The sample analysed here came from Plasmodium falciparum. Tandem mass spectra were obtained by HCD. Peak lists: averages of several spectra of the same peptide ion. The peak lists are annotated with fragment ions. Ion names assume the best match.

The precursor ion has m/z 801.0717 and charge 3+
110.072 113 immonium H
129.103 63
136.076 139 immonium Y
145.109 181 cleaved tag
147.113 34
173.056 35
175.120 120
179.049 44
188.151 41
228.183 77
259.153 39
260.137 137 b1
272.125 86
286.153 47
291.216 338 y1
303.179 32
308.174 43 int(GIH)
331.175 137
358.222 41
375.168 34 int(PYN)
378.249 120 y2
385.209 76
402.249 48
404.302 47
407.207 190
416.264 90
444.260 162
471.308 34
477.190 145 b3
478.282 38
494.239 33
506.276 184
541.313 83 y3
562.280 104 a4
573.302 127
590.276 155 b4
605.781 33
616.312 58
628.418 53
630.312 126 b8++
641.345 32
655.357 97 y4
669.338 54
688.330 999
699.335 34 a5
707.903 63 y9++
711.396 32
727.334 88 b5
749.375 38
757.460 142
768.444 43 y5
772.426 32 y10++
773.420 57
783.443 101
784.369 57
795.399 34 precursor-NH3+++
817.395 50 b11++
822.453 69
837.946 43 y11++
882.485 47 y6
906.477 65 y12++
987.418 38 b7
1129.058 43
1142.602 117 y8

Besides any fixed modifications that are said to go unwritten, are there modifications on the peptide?
Yes, the peptide is modified: an iTRAQ 4-plex tag on the N-terminus, carbamidomethylation on C2, an iTRAQ 4-plex tag on K8 and an iTRAQ 4-plex tag on K16.

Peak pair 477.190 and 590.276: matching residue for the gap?
It works out to 113.086, which fits leucine or isoleucine (L/I) (residue mass 113.084).

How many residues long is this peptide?
Its length is 16 residues.

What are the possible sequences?
[iTRAQ4plex]-DC[Carbamidomethyl]GIHMEK[iTRAQ4plex]PYNLNYSK[iTRAQ4plex] [confident, 99%]

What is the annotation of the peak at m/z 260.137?
Assignment for m/z 260.137: b1, i.e. the first residue (D), charge 1+.

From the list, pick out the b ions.
b1, b3, b4, b5, b7, b8 and b11.

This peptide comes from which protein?
Plasmepsin V (PMV, Q8I6Z5), residues 133 to 148.